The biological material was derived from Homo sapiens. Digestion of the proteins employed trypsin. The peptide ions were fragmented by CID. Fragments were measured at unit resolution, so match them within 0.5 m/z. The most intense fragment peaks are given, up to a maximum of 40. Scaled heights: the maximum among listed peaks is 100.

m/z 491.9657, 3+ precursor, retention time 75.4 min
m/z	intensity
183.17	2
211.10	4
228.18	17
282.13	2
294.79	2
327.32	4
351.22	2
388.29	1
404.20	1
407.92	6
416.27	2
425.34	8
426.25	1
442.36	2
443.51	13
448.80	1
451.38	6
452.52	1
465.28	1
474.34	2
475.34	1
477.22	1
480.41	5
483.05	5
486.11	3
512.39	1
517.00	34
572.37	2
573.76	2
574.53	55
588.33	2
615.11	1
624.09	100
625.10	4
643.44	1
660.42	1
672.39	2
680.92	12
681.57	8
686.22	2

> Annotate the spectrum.
y8(2+): 624.09
y7(2+): 574.53
y6(2+): 517.00
b2: 228.18
y5(2+): 443.51
y9(2+): 680.92
b4-NH3: 425.34
y4(2+): 407.92
y1: 451.38
b3: 327.32
b2-NH3: 211.10
precursor-H2O(3+): 486.11
y2(2+): 294.79
b4: 442.36
b4-NH3+i: 426.25
y1+i: 452.52

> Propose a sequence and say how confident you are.
LNVDFALIHK(tmtpro)
P(correct): 99%